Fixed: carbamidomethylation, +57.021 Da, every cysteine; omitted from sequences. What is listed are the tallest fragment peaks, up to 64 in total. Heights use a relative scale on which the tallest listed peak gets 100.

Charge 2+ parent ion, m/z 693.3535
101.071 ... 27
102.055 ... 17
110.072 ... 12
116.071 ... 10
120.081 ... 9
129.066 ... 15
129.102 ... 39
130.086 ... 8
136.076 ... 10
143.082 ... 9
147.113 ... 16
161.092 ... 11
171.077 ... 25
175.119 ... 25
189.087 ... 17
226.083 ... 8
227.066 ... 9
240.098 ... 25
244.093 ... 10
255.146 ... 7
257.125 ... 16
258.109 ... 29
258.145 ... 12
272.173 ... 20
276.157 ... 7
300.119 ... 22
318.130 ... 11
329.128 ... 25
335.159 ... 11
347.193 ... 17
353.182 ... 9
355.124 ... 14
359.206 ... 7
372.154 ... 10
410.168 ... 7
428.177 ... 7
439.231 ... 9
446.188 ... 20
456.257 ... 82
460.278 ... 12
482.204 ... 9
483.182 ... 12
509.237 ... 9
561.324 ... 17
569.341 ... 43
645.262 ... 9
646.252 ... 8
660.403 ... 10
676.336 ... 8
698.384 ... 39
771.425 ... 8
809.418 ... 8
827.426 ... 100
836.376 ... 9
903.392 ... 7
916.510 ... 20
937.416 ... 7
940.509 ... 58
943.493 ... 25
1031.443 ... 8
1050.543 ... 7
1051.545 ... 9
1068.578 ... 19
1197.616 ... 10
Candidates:
1. STEQIEELPSPR: 0.90
Molecular formula: C58H96N16O23
Theoretical neutral mass: 1384.6834 Da
Precursor mass error: +6.5 ppm
Bonds covered: 10 of 11
Protein: Sulfotransferase domain-containing protein (DPMN_168441, A0A9D4F2R4)
Location: 96-107
Observed mass: 1384.692 Da
Stretches of unproven order: S1-T2
Peak assignments: y1 (175.119) | y2 (272.173) | y3 (359.206) | y4 (456.257) | y5 (569.341) | y6 (698.384) | y7 (827.426) | y8 (940.509) | y9 (1068.578) | y10 (1197.616) | b2 (189.087) | b3 (318.130) | b4 (446.188) | y2-NH3 (255.146) | y4-NH3 (439.231) | y7-H2O (809.418) | y9-NH3 (1051.545) | b2-H2O (171.077) | b3-H2O (300.119) | b4-H2O (428.177) | a2 (161.092) | internal EQ-H2O (240.098) | internal EQ (258.109) | imm. Q (101.071) | imm. E (102.055)
Another precursor seems to contribute: QDQQYKEQLGAQVTLAEK (3+), giving y1 (147.113) | b2 (244.093) | y2 (276.157) | y3 (347.193) | b3 (372.154) | y4 (460.278) | y5 (561.324) | y9 (916.510)

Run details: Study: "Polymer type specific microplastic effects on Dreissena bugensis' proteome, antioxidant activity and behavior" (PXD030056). Biological source: Dreissena rostriformis bugensis. Sample conditions: material: digestive gland. The proteins had been digested by trypsin. The instrument used was Q Exactive HF-X.